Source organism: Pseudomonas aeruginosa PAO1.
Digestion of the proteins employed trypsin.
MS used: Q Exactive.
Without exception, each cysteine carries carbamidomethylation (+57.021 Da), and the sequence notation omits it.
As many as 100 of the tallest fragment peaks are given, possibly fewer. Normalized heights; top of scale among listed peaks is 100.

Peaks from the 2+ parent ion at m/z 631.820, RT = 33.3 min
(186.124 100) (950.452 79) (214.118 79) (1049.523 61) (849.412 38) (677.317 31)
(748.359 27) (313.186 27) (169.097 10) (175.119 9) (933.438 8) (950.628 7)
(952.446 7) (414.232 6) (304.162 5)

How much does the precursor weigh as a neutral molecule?
1261.625 Da, i.e. (m/z − 1.00728) × 2.

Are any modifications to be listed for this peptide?
None to report.

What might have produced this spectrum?
NVVTTAGTTNER
Confidence: 0.99

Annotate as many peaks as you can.
175.119: y1+, 304.162: y2+, 677.317: y6+, 748.359: y7+, 849.412: y8+, 950.452: y9+, 1049.523: y10+, 214.118: b2+, 313.186: b3+, 414.232: b4+, 933.438: y9-NH3+, 186.124: a2+

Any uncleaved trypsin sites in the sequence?
Count: 0.